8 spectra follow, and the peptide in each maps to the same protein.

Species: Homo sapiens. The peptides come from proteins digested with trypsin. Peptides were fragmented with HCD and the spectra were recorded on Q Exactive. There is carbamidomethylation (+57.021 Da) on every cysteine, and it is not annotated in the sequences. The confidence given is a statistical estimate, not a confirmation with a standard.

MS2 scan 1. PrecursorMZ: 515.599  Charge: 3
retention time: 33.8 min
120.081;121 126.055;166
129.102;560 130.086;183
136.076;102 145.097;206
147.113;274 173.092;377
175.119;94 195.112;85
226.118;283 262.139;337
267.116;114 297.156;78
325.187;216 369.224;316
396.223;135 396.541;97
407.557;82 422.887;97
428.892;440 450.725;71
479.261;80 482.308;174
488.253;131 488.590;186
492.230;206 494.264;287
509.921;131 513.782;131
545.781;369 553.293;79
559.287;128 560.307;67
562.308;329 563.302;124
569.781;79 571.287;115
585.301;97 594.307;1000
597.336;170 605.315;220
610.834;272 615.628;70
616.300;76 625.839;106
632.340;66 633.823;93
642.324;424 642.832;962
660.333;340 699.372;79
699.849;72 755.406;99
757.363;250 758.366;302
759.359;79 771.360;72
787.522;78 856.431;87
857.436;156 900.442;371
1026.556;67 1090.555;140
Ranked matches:
#1 M(+15.99)FKQFNKLTEDK 99%
Matched peaks: 120.08: immonium F; 129.10: y1-H2O+; 130.09: y1-NH3+; 147.11: y1+; 262.14: y2+; 267.12: a2+; 492.23: y4+; 494.26: precursor-CH4SO+++; 509.92: precursor-NH3+++; 605.32: y5+; 625.84: y10++; 642.32: b10++; 699.37: y11++
Probably mixed in: APQVYTIPPPKEQM(+15.99)AKDK (4+), giving 297.16: b3+; 396.22: b4+; 559.29: b5+; 660.33: b6+; 1090.56: y9+

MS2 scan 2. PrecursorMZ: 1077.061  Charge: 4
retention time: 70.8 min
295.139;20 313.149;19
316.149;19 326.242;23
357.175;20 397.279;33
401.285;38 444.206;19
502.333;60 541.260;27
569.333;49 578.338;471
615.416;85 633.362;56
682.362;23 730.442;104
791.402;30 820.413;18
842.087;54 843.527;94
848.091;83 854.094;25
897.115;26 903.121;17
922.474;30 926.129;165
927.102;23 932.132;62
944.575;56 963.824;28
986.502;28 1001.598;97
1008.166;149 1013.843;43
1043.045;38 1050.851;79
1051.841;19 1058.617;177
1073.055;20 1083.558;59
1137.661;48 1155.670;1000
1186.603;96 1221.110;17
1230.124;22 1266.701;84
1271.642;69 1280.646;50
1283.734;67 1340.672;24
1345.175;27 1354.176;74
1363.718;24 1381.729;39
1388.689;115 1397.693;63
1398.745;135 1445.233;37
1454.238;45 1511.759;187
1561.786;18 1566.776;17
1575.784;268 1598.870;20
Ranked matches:
#1 VLLALFCHEPCRPLHQLATDSTFSLDQPGGTLDLTLIR 99%
Matched peaks: 313.15: internal PGGT; 316.15: internal SLD; 326.24: b3+; 357.18: internal LDQ; 397.28: b4+; 401.29: y3+; 444.21: internal SLDQ; 502.33: y4+; 541.26: internal PGGTLD; 569.33: y11-H2O++; 578.34: y11++; 615.42: y5+; 633.36: y12-H2O++; 730.44: y6+; 791.40: b20+++; 820.41: b21+++; 843.53: y7+; 854.09: b22+++; 903.12: b23+++; 922.47: b15++; 932.13: b24+++; 944.58: y8+; 986.50: b16++; 1001.60: y9+; 1008.17: b26+++; 1043.05: b17++; 1050.85: b27+++; 1058.62: y10+; 1083.56: b9+; 1137.66: y11-H2O+; 1155.67: y11+; 1186.60: b20++; 1221.11: b21-H2O++; 1230.12: b21++; 1266.70: y12-NH3+; 1271.64: b22-H2O++; 1280.65: b22++; 1283.73: y12+; 1345.18: b23-H2O++; 1354.18: b23++; 1381.73: y13-NH3+; 1388.69: b24-H2O++; 1397.69: b24++; 1398.75: y13+; 1445.23: b25-H2O++; 1454.24: b25++; 1511.76: b26++; 1566.78: b27-H2O++; 1575.78: b27++; 1598.87: y15+

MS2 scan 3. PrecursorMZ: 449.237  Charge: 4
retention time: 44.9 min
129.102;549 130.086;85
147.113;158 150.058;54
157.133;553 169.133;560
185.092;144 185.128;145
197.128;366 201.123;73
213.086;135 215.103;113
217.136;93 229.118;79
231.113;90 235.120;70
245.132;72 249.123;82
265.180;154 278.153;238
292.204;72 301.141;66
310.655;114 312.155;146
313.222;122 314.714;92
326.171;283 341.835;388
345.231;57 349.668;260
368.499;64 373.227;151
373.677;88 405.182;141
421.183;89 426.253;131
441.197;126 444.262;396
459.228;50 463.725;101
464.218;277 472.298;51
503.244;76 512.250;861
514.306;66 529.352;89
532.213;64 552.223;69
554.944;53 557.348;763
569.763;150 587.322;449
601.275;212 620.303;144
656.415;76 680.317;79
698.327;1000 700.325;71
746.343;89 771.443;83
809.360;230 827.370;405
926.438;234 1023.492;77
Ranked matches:
#1 ALKMIVDPVEPHGEMK 99%
Matched peaks: 129.10: y1-H2O+; 130.09: y1-NH3+; 147.11: y1+; 157.13: a2+; 169.13: internal PV-CO; 185.09: internal DP-CO; 185.13: b2+; 197.13: internal PV; 201.12: internal VE-CO; 213.09: internal DP; 215.10: internal VD; 217.14: internal MI-CO; 229.12: internal VE; 235.12: internal PH; 245.13: internal MI; 278.15: y2+; 301.14: y5++; 312.16: internal VDP; 313.22: b3+; 326.17: internal PVE; 341.84: y9+++; 349.67: y6++; 373.23: internal LKM; 405.18: y7-H2O++; 421.18: internal EPHG; 426.25: b4-H2O+; 441.20: internal DPVE; 444.26: b4+; 459.23: internal MIVD; 463.73: y8++; 464.22: y4+; 472.30: internal KMIV; 503.24: y9-H2O++; 512.25: y9++; 529.35: a5+; 552.22: internal PHGEM; 557.35: b5+; 569.76: y10++; 601.28: y5+; 656.42: b6+; 680.32: y6-H2O+; 698.33: y6+; 771.44: b7+; 809.36: y7-H2O+; 827.37: y7+; 926.44: y8+; 1023.49: y9+

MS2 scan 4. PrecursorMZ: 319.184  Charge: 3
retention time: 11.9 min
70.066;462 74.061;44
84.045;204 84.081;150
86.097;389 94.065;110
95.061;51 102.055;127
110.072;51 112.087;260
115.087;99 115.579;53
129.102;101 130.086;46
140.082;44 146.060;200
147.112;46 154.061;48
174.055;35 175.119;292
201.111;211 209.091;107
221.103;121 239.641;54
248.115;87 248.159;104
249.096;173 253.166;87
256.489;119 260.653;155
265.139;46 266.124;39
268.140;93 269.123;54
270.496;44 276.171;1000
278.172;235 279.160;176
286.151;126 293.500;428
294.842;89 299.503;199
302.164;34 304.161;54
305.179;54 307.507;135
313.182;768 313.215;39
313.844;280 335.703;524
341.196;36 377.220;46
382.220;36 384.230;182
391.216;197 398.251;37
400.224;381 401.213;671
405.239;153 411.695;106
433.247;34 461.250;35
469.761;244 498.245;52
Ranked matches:
#1 ERLRPER 90%
Matched peaks: 70.07: immonium P; 84.05: immonium E-H2O; 86.10: immonium L/I; 102.06: a1+; 112.09: immonium R-NH3; 175.12: y1+; 201.11: y3++; 268.14: b2-H2O+; 269.12: b2-NH3+; 276.17: y6+++; 278.17: b4++; 279.16: y4++; 286.15: b2+; 304.16: y2+; 313.18: precursor-H2O+++; 335.70: y5++; 391.22: b6++; 401.21: y3+; 405.24: y6-NH3++

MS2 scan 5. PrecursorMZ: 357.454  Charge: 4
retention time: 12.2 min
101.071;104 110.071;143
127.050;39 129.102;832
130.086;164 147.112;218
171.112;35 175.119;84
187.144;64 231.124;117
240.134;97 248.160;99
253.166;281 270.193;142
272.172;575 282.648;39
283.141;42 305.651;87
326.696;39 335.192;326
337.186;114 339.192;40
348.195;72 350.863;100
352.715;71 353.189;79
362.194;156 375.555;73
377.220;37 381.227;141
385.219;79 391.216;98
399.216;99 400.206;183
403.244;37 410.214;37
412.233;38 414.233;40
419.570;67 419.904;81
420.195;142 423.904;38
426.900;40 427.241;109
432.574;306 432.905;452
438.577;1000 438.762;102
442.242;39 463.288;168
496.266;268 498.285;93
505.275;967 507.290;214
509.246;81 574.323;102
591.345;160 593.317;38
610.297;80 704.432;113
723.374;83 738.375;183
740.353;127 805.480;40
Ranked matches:
#1 LGDKHATLQKSTK 99%
Matched peaks: 101.07: immonium Q; 110.07: immonium H; 129.10: y1-H2O+; 130.09: y1-NH3+; 147.11: y1+; 171.11: b2+; 248.16: y2+; 335.19: y3+; 352.72: y6++; 353.19: b7-H2O++; 362.19: b7++; 381.23: y10+++; 403.24: y7++; 410.21: b8-NH3++; 414.23: b4+; 419.57: y11+++; 419.90: y11+++ 13C; 438.58: y12+++; 438.76: y8++; 463.29: y4+; 498.29: y9-H2O++; 507.29: y9++; 574.32: y5-NH3+; 591.35: y5+; 704.43: y6+; 723.37: b7+; 805.48: y7+

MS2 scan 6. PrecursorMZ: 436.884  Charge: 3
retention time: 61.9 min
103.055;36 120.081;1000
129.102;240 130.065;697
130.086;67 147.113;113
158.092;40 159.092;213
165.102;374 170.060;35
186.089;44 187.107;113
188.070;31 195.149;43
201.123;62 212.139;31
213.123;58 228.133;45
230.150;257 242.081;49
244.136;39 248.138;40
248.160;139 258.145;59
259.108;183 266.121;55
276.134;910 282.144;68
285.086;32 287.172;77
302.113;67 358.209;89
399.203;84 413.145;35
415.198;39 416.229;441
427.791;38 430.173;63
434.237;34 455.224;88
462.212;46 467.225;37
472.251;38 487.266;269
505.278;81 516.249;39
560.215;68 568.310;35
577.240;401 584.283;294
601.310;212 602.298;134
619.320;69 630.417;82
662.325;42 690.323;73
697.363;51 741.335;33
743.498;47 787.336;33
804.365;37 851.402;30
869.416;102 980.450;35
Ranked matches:
#1 FQWDLNAWTK 99%
Matched peaks: 120.08: immonium F; 129.10: y1-H2O+; 130.09: y1-NH3+; 147.11: y1+; 158.09: internal NA-CO; 159.09: immonium W; 186.09: internal NA; 228.13: internal LN; 230.15: y2-H2O+; 244.14: y4-H2O++; 248.14: a2+; 248.16: y2+; 259.11: b2-NH3+; 276.13: b2+; 302.11: internal WD; 415.20: internal WDL; 416.23: y3-H2O+; 430.17: internal QWD; 434.24: y3+; 462.21: b3+; 487.27: y4-H2O+; 505.28: y4+; 560.22: b4-NH3+; 577.24: b4+; 601.31: y5-H2O+; 602.30: y5-NH3+; 619.32: y5+; 662.33: a5+; 690.32: b5+; 787.34: b6-NH3+; 804.37: b6+

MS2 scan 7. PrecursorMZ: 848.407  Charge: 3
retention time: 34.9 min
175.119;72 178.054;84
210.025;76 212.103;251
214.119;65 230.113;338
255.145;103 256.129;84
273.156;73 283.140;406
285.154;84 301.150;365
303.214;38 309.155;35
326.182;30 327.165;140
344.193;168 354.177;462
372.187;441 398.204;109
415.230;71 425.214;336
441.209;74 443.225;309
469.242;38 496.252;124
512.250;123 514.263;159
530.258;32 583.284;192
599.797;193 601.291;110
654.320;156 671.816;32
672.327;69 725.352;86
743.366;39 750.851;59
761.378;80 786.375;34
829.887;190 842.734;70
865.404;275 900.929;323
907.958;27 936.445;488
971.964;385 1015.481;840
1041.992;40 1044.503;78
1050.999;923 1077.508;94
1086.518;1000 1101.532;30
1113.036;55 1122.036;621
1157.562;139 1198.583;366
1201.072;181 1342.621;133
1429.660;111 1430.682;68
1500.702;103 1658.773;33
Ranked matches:
#1 AASAAAASAAAASAASGSPGPGEGSAGGEKR 99%
Matched peaks: 175.12: y1+; 212.10: b3-H2O+; 214.12: internal AAA; 230.11: b3+; 273.16: a4+; 283.14: b4-H2O+; 285.15: internal AAAA; 301.15: b4+; 303.21: y2+; 309.16: internal PGPG; 344.19: a5+; 354.18: b5-H2O+; 372.19: b5+; 415.23: y3-NH3+; 425.21: b6-H2O+; 443.23: b6+; 496.25: b7-H2O+; 514.26: b7+; 583.28: b8-H2O+; 599.80: y13++; 601.29: b8+; 654.32: b9-H2O+; 671.82: y15++; 672.33: b9+; 725.35: b10-H2O+; 743.37: b10+; 750.85: y17++; 761.38: y8+; 786.38: y18++; 829.89: y19++; 842.73: precursor-NH3+++; 865.40: y20++; 900.93: y21++; 936.45: y22++; 971.96: y23++; 1015.48: y24++; 1041.99: y25-H2O++; 1044.50: y11+; 1051.00: y25++; 1077.51: y26-H2O++; 1086.52: y26++; 1101.53: y12+; 1113.04: y27-H2O++; 1122.04: y27++; 1157.56: y28++; 1198.58: y13+; 1201.07: y29++; 1342.62: y15+; 1429.66: y16+; 1500.70: y17+; 1658.77: y19+

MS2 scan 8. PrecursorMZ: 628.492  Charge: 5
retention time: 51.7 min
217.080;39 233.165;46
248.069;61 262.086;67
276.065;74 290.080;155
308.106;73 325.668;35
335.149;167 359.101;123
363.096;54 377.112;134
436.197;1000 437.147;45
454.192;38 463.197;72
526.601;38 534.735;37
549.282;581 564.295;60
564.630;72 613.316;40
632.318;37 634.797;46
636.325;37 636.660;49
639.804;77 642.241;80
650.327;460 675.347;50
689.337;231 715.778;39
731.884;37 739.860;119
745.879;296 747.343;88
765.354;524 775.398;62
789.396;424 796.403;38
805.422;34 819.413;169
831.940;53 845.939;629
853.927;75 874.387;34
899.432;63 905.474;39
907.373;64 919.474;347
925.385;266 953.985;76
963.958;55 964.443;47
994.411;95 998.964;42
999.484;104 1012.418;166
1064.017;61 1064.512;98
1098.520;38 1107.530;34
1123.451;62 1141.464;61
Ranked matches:
#1 TVYCNVHKHEPLVLFCESCDTLTCR 99%
Matched peaks: 217.08: internal ES; 248.07: internal SC; 262.09: internal TC; 276.07: internal CD; 290.08: internal CE; 308.11: internal FC; 325.67: y5++; 335.15: y2+; 359.10: internal CES-H2O; 363.10: internal SCD; 377.11: internal CES; 436.20: y3+; 437.15: internal FCE; 454.19: y7-H2O++; 463.20: y7++; 526.60: b13+++; 549.28: y4+; 564.30: b14+++; 564.63: b14+++ 13C; 613.32: b15+++; 632.32: y5-H2O+; 634.80: b10++; 642.24: y10-H2O++; 650.33: y5+; 715.78: y11-H2O++; 739.86: b12++; 747.34: y6-H2O+; 765.35: y6+; 789.40: b13++; 845.94: b14++; 874.39: b7+; 907.37: y7-H2O+; 919.47: b15++; 925.39: y7+; 994.41: y8-H2O+; 999.48: b16++; 1012.42: y8+; 1064.02: b17++; 1064.51: b17++ 13C; 1098.52: b18-H2O++; 1107.53: b18++; 1123.45: y9-H2O+; 1141.46: y9+

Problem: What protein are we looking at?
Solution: Transcription intermediary factor 1-beta (TRIM28, Q13263).

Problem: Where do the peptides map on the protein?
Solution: AASAAAASAAAASAASGSPGPGEGSAGGEKR (2-32), ERLRPER (70-76), TVYCNVHKHEPLVLFCESCDTLTCR (206-230), LGDKHATLQKSTK (263-275), ALKMIVDPVEPHGEMK (375-390), FQWDLNAWTK (391-400), VLLALFCHEPCRPLHQLATDSTFSLDQPGGTLDLTLIR (707-744), MFKQFNKLTEDK (768-779).

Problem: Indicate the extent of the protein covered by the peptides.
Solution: 18% of the protein: 152 of 835 residues.